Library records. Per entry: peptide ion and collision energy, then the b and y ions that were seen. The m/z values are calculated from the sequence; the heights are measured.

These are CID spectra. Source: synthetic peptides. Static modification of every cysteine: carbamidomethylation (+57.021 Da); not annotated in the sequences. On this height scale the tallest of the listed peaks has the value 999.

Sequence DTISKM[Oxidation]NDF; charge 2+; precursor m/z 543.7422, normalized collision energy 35
757.319|999 = y6+
435.705|939 = y7++
461.203|567 = b8++
921.398|356 = b8+
870.403|245 = y7+
670.286|179 = y5+
217.082|145 = b2+
417.198|128 = b4+
330.166|126 = b3+
166.086|98 = y1+
806.371|94 = b7+
281.113|69 = y2+
486.229|47 = y8++
692.328|37 = b6+
395.156|32 = y3+
379.163|15 = y6++
403.689|15 = b7++
273.150|1 = b5++

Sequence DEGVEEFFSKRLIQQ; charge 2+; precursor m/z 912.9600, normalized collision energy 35
855.446|999 = y14++
790.925|506 = y13++
872.531|363 = y7+
1019.600|345 = y8+
839.925|294 = b14++
1166.668|290 = y9+
657.404|285 = y5+
1550.785|182 = b13+
785.499|166 = y6+
712.880|158 = y11++
1295.711|157 = y10+
1424.753|128 = y11+
302.098|84 = b3+
1168.516|69 = b10+
659.252|69 = b6+
762.414|65 = y12++
806.320|64 = b7+
1324.617|61 = b11+
648.359|58 = y10++
775.896|56 = b13++
1437.701|51 = b12+
953.389|44 = b8+
719.354|39 = b12++
401.167|36 = b4+
530.209|35 = b5+
388.219|28 = y3+
583.838|28 = y9++
1523.822|25 = y12+
1040.421|23 = b9+
662.812|22 = b11++
275.135|17 = y2+
501.303|16 = y4+
1678.844|12 = b14+
510.303|11 = y8++
1580.843|8 = y13+

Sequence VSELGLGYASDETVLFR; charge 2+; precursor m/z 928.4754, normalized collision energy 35
1257.611|999 = y11+
1037.526|623 = y9+
966.489|461 = y8+
1427.717|377 = y13+
1200.589|350 = y10+
1370.695|162 = y12+
879.457|157 = y7+
435.271|144 = y3+
890.462|128 = b9+
819.425|128 = b8+
770.904|123 = y14++
764.430|111 = y6+
1421.679|97 = b14+
599.340|71 = b6+
1092.521|68 = b11+
635.388|66 = y5+
1534.764|62 = b15+
534.340|55 = y4+
1681.832|46 = b16+
835.425|45 = y15++
1540.801|41 = y14+
1322.611|39 = b13+
1221.563|37 = b12+
322.187|37 = y2+
656.361|35 = b7+
977.494|29 = b10+
429.234|21 = b4+
486.256|20 = b5+
714.362|17 = y13++
600.798|12 = y10++
316.150|11 = b3+
629.309|7 = y11++
1669.843|6 = y15+
519.267|2 = y9++
1756.875|2 = y16+
483.748|1 = y8++

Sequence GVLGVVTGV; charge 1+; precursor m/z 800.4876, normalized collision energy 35
626.387|999 = b7+
525.340|936 = b6+
683.409|846 = b8+
426.271|514 = b5+
644.398|274 = y7+
531.314|107 = y6+
375.224|59 = y4+
327.203|56 = b4+
270.181|23 = b3+
474.292|22 = y5+
276.155|20 = y3+
743.466|5 = y8+

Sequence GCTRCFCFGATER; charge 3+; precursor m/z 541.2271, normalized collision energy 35
533.268|999 = y5+
471.673|895 = b7++
680.336|761 = y6+
702.811|756 = y11++
476.246|318 = y4+
405.209|250 = y3+
573.718|241 = b9++
574.237|241 = y9++
420.687|193 = y7++
391.657|183 = b6++
340.672|169 = y6++
840.367|148 = y7+
609.236|144 = b10++
782.307|126 = b6+
652.287|124 = y10++
475.208|112 = b4+
942.338|102 = b7+
659.760|60 = b11++
218.059|60 = b2+
304.162|54 = y2+
635.239|49 = b5+
494.221|39 = y8++
175.119|21 = y1+
319.107|18 = b3+
724.281|15 = b12++
545.207|10 = b8++
318.123|8 = b5++
1089.406|8 = b8+
987.435|7 = y8+
267.138|5 = y5++
1146.428|3 = b9+
238.108|2 = b4++
203.108|1 = y3++
1147.466|1 = y9+

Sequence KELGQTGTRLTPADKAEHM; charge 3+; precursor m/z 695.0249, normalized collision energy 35
977.986|999 = y18++
913.465|894 = y17++
898.409|526 = y8+
898.979|526 = b17++
856.923|432 = y16++
734.891|345 = b14++
685.348|309 = y12++
593.333|300 = b11++
677.378|270 = b13++
615.292|249 = y5+
764.383|157 = y14++
287.117|130 = y2+
834.457|81 = b16++
449.708|74 = y8++
713.859|72 = y13++
714.378|72 = b7+
967.508|71 = b18++
828.412|66 = y15++
487.197|61 = y4+
634.824|56 = y11++
999.456|43 = y9+
371.229|42 = b3+
798.939|41 = b15++
815.426|41 = b8+
542.809|38 = b10++
657.357|37 = b6+
556.309|36 = b5+
258.145|36 = b2+
486.267|35 = b9++
416.160|31 = y3+
801.356|30 = y7+
730.319|26 = y6+
1185.659|25 = b11+
428.250|17 = b4+
1112.541|17 = y10+
1468.775|16 = b14+
500.232|15 = y9++
308.150|12 = y5++
971.527|11 = b9+
244.102|9 = y4++
329.182|8 = b6++
1084.611|8 = b10+
1426.711|8 = y13+
408.217|7 = b8++
401.182|6 = y7++
1596.870|2 = b15+
1282.711|1 = b12+
1268.642|1 = y11+

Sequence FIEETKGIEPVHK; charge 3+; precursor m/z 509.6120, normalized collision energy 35
633.838|999 = y11++
261.160|97 = b2+
690.380|81 = y12++
690.862|81 = b12++
480.293|41 = y4+
569.317|39 = y10++
779.441|22 = y7+
609.336|22 = y5+
390.202|16 = b3+
390.224|16 = y7++
524.271|7 = b9++
805.409|7 = b7+
459.750|6 = b8++
620.293|5 = b5+
240.650|5 = y4++
454.272|4 = y8++
519.245|4 = b4+
918.493|3 = b8+
284.172|3 = y2+
1047.536|3 = b9+
748.388|3 = b6+
722.420|2 = y6+
403.208|2 = b7++
361.713|2 = y6++
147.113|2 = y1+
622.332|2 = b11++
374.697|1 = b6++
305.171|1 = y5++
383.240|1 = y3+
1243.657|1 = b11+
504.795|1 = y9++
907.536|1 = y8+
1008.584|1 = y9+
1137.626|1 = y10+
1144.589|1 = b10+
192.124|1 = y3++

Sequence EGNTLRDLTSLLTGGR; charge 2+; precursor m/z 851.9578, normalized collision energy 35
787.436|999 = y15++
917.541|427 = y9+
786.374|315 = b7+
1032.568|309 = y10+
804.457|198 = y8+
1313.706|139 = b12+
703.410|138 = y7+
1200.622|106 = b11+
701.904|97 = y13++
758.926|96 = y14++
651.380|92 = y12++
671.347|87 = b6+
1528.797|75 = b15+
503.294|69 = y5+
616.378|65 = y6+
899.458|62 = b8+
390.210|59 = y4+
1000.506|59 = b9+
1087.538|56 = b10+
1414.754|47 = b13+
657.357|41 = b12++
707.880|41 = b13++
736.391|34 = b14++
1471.775|30 = b14+
594.838|29 = y11++
289.162|20 = y3+
600.815|17 = b11++
544.273|13 = b10++
402.162|13 = b4+
515.246|10 = b5+
1188.670|8 = y11+
516.788|8 = y10++
459.274|8 = y9++
1301.754|7 = y12+
450.233|6 = b8++
1573.866|4 = y15+
301.114|4 = b3+
1402.801|2 = y13+
1516.844|1 = y14+

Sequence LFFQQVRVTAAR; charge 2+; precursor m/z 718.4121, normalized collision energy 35
1261.705|999 = b11+
517.309|471 = y5+
588.336|433 = y10++
418.241|372 = y4+
919.515|349 = b7+
673.410|342 = y6+
595.838|281 = b10++
661.870|248 = y11++
261.160|244 = b2+
664.345|234 = b5+
1190.668|232 = b10+
1119.631|207 = b9+
1018.583|168 = b8+
514.802|155 = y9++
317.193|143 = y3+
536.287|141 = b4+
631.356|129 = b11++
560.319|127 = b9++
763.414|89 = b6+
408.228|88 = b3+
772.479|84 = y7+
1175.664|78 = y10+
450.772|73 = y8++
386.743|56 = y7++
246.156|55 = y2+
900.537|51 = y8+
1028.596|48 = y9+
460.261|39 = b7++
337.209|16 = y6++

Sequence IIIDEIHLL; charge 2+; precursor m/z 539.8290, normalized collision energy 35
852.483|999 = y7+
474.282|749 = b8++
483.287|328 = y8++
227.175|304 = b2+
739.398|266 = y6+
495.329|241 = y4+
417.740|151 = b7++
455.286|139 = b4+
245.186|120 = y2+
947.556|118 = b8+
340.259|109 = b3+
834.472|104 = b7+
382.245|62 = y3+
965.567|50 = y8+
624.372|45 = y5+
697.413|31 = b6+
370.203|17 = y6++
584.329|11 = b5+
248.168|3 = y4++

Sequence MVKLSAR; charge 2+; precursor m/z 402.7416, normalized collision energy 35
574.367|999 = y5+
287.687|984 = y5++
446.272|796 = y4+
333.188|368 = y3+
231.116|197 = b2+
472.295|142 = b4+
673.436|138 = y6+
359.211|136 = b3+
175.119|123 = y1+
337.221|120 = y6++
315.686|61 = b6++
246.156|47 = y2+
630.364|36 = b6+
559.327|21 = b5+
280.167|11 = b5++
223.640|8 = y4++
236.651|1 = b4++